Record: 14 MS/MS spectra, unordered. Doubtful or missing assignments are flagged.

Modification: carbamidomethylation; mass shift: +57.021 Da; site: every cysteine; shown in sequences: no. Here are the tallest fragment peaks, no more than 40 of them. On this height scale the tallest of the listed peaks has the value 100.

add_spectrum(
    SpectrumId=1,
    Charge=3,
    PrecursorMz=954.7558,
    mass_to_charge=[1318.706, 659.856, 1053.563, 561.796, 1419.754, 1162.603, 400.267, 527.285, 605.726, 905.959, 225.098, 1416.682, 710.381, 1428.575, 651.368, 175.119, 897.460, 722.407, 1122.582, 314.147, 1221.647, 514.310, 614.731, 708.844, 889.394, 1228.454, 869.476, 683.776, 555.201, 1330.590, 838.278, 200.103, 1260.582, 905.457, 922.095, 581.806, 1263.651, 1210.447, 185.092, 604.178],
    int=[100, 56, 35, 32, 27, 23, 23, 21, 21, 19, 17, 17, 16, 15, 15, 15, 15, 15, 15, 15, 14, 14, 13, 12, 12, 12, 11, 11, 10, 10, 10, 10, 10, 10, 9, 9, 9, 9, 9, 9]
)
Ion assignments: 175.119 (y1), 185.092 (PS internal), 225.098 (b2), 400.267 (y3), 514.310 (y4), 527.285 (y9(2+)), 561.796 (y10-98(2+)), 604.178 (b5-18), 614.731 (b11-18(2+)), 651.368 (y5), 659.856 (y12-98(2+)), 708.844 (y12(2+)), 710.381 (y13-98(2+)), 722.407 (y6), 838.278 (b7-18), 869.476 (y7), 922.095 (precursor-98(3+)), 1053.563 (y9), 1122.582 (y10-98), 1221.647 (y11-98), 1228.454 (b11-18), 1318.706 (y12-98), 1416.682 (y12), 1419.754 (y13-98), 1428.575 (b13-18)
Top candidate: HSS[Phospho]ETFSSTTTVTPVS[Phospho]PSFAHNPKR
Confidence: 0.60
Alternative assignments: HSSET[Phospho]FSSTTTVTPVS[Phospho]PSFAHNPKR, 0.15; HSSETFS[Phospho]STTTVTPVS[Phospho]PSFAHNPKR, 0.05; HS[Phospho]SETFSSTTTVTPVS[Phospho]PSFAHNPKR, 0.05
The fragments leave the site open.

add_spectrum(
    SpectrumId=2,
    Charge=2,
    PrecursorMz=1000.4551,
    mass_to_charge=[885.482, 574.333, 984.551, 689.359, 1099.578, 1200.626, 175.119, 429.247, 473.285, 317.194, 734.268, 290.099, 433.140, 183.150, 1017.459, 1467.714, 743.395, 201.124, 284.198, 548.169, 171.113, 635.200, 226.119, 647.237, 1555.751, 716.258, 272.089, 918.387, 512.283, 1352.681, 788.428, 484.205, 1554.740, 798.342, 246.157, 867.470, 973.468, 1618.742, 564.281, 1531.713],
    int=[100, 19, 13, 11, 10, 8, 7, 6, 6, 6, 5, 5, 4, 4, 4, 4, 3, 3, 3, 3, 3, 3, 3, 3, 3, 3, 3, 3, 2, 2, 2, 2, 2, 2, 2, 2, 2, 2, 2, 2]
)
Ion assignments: 171.113 (b2), 175.119 (y1), 201.124 (LS internal), 246.157 (y2), 284.198 (b3), 317.194 (y3), 473.285 (y5), 574.333 (y6), 689.359 (y7), 788.428 (y8), 867.470 (y9-18), 885.482 (y9), 918.387 (b9-98), 984.551 (y10), 1017.459 (b10-98), 1099.578 (y11), 1200.626 (y12), 1531.713 (y15-98), 1618.742 (y16-98)
Top candidate: GLLSDS[Phospho]M[Oxidation]TDVPVDTGVAAR
Confidence: 0.60
Alternative assignments: GLLS[Phospho]DSM[Oxidation]TDVPVDTGVAAR, 0.40
The fragments leave the site open.

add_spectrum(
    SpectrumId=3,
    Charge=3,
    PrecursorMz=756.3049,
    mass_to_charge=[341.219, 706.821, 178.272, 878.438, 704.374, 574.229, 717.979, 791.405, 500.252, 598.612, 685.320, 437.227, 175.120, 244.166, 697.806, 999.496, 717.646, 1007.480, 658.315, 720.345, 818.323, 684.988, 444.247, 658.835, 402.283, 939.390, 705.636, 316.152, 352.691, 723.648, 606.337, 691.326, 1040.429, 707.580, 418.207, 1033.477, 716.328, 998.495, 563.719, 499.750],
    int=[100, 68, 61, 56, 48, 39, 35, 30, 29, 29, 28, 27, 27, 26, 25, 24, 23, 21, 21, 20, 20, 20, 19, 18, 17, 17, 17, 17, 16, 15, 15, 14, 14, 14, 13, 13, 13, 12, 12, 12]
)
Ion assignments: none
Top candidate: unidentified

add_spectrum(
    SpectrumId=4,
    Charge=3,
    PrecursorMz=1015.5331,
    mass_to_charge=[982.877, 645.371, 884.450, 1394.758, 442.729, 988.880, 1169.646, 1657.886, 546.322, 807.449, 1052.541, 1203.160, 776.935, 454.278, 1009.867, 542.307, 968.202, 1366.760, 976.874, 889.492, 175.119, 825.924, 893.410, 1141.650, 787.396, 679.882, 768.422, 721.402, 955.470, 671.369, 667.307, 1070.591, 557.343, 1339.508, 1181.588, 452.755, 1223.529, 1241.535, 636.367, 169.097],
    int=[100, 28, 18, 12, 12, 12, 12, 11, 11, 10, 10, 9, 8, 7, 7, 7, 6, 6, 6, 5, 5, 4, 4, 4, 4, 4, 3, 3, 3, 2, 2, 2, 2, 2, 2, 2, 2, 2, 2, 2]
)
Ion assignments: none
Top candidate: not identified

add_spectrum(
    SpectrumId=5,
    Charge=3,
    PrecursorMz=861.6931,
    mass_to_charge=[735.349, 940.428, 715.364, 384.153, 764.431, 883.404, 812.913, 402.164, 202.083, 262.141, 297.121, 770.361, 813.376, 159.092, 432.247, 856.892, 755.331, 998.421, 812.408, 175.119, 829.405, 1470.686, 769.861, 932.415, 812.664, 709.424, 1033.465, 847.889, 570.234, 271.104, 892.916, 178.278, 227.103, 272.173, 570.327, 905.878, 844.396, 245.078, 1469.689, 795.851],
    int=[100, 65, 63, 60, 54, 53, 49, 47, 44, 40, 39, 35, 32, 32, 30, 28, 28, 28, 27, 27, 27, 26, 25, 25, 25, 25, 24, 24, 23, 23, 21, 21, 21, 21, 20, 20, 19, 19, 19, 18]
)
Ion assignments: none
Top candidate: unknown

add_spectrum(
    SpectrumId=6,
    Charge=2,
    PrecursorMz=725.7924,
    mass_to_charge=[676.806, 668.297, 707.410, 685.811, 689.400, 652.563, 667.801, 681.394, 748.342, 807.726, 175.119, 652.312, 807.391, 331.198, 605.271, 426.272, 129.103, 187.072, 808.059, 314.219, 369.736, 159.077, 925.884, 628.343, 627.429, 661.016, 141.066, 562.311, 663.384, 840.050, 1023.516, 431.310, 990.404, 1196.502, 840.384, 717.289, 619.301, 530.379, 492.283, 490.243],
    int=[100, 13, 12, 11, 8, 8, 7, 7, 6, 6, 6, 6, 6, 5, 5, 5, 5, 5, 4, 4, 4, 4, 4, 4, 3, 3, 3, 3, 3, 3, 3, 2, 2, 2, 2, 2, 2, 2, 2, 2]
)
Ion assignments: 175.119 (y1), 490.243 (b4-98), 605.271 (b5-98), 619.301 (y5), 676.806 (precursor-98(2+)), 717.289 (precursor-17(2+)), 748.342 (y6), 1196.502 (y10-98)
Top candidate: RTYS[Phospho]DEANQMR
Confidence: 0.80
Alternative assignments: RT[Phospho]YSDEANQMR, 0.20
The fragments leave the site open.

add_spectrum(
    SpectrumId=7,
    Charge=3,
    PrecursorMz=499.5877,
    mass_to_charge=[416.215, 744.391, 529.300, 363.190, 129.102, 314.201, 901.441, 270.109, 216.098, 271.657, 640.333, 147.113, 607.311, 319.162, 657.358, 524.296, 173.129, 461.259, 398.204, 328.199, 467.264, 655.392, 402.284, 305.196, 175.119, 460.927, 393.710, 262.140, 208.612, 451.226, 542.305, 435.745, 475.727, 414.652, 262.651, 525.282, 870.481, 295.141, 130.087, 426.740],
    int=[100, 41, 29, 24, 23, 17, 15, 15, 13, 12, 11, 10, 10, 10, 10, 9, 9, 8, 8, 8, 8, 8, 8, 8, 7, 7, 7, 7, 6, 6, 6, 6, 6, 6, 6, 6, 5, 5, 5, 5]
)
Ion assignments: 129.102 (y1-18), 130.087 (y1-17), 147.113 (y1), 208.612 (y4(2+)), 216.098 (SQ internal), 262.140 (y2), 270.109 (PGD internal), 271.657 (b5-98(2+)), 319.162 (y3), 328.199 (b6-98(2+)), 398.204 (y4-18), 416.215 (y4), 435.745 (b8-98(2+)), 475.727 (b8-18(2+)), 529.300 (y5), 542.305 (b5-98), 640.333 (y6-17), 655.392 (b6-98), 657.358 (y6), 744.391 (y7), 870.481 (b8-98)
Top candidate: KRSS[Phospho]TLSQLPGDK
Confidence: 0.50
Alternative assignments: KRS[Phospho]STLSQLPGDK, 0.30; KRSST[Phospho]LSQLPGDK, 0.15
The fragments leave the site open.

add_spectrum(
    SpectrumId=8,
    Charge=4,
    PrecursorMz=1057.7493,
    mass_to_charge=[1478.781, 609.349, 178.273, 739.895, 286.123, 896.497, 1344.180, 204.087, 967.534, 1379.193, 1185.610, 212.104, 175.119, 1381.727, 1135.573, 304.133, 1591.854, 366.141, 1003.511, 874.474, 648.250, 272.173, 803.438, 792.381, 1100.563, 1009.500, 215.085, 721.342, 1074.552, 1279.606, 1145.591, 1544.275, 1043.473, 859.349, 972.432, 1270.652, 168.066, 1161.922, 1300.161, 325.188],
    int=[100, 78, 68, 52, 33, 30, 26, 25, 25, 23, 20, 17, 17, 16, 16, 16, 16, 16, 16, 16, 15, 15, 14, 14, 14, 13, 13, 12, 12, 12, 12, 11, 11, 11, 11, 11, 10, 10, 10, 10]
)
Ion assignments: none
Top candidate: unknown

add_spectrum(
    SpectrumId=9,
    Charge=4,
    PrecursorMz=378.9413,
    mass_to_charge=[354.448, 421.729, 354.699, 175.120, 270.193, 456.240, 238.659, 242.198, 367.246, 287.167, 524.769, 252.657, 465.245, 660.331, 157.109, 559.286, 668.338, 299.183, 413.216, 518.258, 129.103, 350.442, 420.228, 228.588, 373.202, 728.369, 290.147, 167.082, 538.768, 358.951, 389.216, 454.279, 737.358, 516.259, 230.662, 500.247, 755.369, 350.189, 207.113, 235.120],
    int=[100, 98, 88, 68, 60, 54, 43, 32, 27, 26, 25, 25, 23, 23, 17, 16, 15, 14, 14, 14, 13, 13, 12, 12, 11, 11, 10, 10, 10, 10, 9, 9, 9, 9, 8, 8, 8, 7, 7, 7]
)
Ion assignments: 157.109 (y1-18), 175.120 (y1), 235.120 (PH internal), 242.198 (a2), 252.657 (b4(2+)), 270.193 (b2), 287.167 (b5-98(2+)), 290.147 (y2), 354.448 (precursor-98(4+)), 354.699 (precursor-98(4+) 13C), 367.246 (b3), 373.202 (y6(2+)), 389.216 (y3), 413.216 (y7-17(2+)), 421.729 (y7(2+)), 456.240 (y8-98(2+)), 500.247 (y4-18), 518.258 (y4), 524.769 (y9-98(2+)), 668.338 (PAREVD internal), 728.369 (y6-17)
Top candidate: RIPHS[Phospho]PAREVDR
Confidence: 0.99
PTMs: phosphorylation on S5; Order not shown by the fragments: R1-I2, A7-R8

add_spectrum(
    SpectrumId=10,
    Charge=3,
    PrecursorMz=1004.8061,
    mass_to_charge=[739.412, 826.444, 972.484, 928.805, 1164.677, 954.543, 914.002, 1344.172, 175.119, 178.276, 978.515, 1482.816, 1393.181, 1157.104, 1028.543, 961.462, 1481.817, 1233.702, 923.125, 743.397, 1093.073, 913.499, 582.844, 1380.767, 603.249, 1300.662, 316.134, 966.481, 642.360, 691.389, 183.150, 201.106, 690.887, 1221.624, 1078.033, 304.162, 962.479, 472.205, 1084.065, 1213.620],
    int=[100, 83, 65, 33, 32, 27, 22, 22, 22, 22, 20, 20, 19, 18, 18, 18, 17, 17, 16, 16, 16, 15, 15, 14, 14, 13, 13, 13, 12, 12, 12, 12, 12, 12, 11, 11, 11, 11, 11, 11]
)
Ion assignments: 175.119 (y1), 201.106 (a2), 304.162 (y2), 316.134 (b3), 472.205 (PSGTE internal), 582.844 (y10(2+)), 603.249 (b6), 642.360 (y5), 690.887 (y12-98(2+)), 691.389 (y12-98(2+) 13C), 739.412 (y6), 826.444 (y7), 913.499 (y17-98(2+)), 914.002 (y17-98(2+) 13C), 954.543 (y8), 962.479 (y17(2+)), 1028.543 (y19-98(2+)), 1164.677 (y10), 1233.702 (y11-98), 1380.767 (y12-98), 1481.817 (y13-98), 1482.816 (y13-98 13C)
Top candidate: MPSGTEQQTEGTSVTFS[Phospho]PLKSPPQLER
Confidence: 0.99
PTMs: phosphorylation on S17; Order not shown by the fragments: M1-S3, G4-E6, Q7-E10, G11-S17, P18-L19, P23-L25

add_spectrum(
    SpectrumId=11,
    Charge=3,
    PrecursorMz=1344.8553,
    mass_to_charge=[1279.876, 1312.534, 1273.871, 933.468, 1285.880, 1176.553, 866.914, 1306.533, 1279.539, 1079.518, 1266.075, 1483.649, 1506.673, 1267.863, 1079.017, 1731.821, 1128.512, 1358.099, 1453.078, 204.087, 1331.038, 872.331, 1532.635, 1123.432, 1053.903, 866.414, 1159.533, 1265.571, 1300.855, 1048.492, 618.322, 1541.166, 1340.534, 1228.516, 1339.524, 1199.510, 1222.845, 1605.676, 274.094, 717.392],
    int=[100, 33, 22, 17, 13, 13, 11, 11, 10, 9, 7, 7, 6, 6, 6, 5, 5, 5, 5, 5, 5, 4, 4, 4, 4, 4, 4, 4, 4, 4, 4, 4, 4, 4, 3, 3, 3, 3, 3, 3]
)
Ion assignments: none
Top candidate: not identified

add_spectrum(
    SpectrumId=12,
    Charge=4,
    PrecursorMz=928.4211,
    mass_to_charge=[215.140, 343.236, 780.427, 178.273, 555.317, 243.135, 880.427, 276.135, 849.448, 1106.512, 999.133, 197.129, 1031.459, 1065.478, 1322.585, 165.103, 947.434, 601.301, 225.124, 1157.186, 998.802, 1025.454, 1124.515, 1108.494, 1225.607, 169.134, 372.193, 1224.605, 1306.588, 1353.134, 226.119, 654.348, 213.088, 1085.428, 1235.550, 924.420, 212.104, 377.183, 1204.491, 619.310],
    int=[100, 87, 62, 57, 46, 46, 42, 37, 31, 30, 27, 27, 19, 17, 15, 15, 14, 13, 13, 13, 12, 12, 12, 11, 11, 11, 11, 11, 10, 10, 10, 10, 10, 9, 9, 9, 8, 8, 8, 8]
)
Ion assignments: none
Top candidate: unidentified

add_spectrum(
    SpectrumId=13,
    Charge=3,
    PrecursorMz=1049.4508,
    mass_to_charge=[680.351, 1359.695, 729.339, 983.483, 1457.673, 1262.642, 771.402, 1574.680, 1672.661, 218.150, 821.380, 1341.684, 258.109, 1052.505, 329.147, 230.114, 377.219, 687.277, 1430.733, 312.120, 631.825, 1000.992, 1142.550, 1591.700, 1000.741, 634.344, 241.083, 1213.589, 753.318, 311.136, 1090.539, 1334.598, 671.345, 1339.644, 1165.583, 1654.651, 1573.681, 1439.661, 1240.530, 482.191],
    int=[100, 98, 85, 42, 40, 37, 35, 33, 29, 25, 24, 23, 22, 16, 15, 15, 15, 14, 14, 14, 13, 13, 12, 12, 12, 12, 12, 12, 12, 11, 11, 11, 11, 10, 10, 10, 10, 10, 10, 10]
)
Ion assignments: none
Top candidate: not identified

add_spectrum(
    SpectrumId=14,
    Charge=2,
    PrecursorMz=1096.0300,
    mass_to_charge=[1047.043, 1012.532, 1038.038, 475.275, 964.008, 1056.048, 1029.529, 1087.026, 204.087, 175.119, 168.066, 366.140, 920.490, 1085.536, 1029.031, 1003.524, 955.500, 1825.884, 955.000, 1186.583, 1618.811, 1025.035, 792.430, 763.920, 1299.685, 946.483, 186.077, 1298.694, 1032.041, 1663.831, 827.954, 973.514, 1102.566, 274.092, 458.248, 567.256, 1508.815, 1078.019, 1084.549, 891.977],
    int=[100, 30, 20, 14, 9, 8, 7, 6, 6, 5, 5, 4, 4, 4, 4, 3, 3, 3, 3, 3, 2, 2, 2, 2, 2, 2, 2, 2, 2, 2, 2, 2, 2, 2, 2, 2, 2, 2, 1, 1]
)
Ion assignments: 175.119 (y1), 458.248 (y4-17), 475.275 (y4), 567.256 (b8-98), 763.920 (y14(2+)), 792.430 (y15(2+)), 827.954 (y16(2+)), 891.977 (y18(2+)), 920.490 (y19(2+)), 955.000 (y20-18(2+)), 955.500 (y20-17(2+)), 964.008 (y20(2+)), 1003.524 (y21-18(2+)), 1012.532 (y21(2+)), 1047.043 (precursor-98(2+)), 1084.549 (y10-18), 1085.536 (y10-17), 1087.026 (precursor-18(2+)), 1102.566 (y10), 1298.694 (y12-18), 1299.685 (y12-18 13C), 1508.815 (y14-18), 1618.811 (b18-98)
Top candidate: S[Phospho]PSGGAAGPLLTPSQSLDGSRR
Confidence: 0.95
PTMs: phosphorylation on S1; Order not shown by the fragments: G5-A6, P9-T12, P13-D18, G19-R21

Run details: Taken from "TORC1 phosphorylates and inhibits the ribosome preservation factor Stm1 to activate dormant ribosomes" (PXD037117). Organisms in this study: Saccharomyces cerevisiae and Homo sapiens. Spectrometer: Orbitrap Fusion Lumos.